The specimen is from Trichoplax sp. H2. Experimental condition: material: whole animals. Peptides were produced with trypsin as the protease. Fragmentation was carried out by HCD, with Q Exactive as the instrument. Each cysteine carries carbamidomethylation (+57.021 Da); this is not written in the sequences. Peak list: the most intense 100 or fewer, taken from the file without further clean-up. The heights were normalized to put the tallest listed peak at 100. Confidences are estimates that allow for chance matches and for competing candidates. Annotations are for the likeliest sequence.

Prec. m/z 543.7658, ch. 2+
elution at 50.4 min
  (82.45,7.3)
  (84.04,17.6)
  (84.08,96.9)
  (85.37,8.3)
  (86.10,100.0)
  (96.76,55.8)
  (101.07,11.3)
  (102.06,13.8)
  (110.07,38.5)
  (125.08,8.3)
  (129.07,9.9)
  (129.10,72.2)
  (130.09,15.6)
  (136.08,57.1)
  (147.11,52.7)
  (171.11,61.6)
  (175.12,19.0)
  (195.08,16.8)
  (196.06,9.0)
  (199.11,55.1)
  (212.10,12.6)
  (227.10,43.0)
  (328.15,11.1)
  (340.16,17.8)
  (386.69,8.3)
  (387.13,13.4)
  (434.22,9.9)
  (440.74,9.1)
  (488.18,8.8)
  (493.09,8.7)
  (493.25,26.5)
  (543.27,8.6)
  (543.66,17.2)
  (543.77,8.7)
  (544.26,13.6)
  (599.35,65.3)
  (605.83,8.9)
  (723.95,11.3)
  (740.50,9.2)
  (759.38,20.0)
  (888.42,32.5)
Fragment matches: 147.11 is y1 | 599.35 is y5 | 759.38 is y6 | 888.42 is y7 | 493.25 is y8^2 | 199.11 is b2 | 328.15 is b3 | 488.18 is b4 | 129.10 is y1-18 | 130.09 is y1-17 | 171.11 is a2 | 543.77 is p^2 | 212.10 is internal PN | 227.10 is internal PE | 340.16 is internal PNQ | 387.13 is internal PEC | 84.04 is imm E-18 | 84.08 is imm K-17 | 86.10 is imm L/I | 101.07 is imm Q | 102.06 is imm E
Suggested sequence: TPECPNQIK
Estimated confidence: 99%
Mods: only the fixed ones | Monoisotopic mass: 1085.5175 Da | Mass error: -0.5 ppm | Intensity explained: 69% | Cleavages seen: 5 of 8 | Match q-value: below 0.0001 | Neutral mass: 1085.517 Da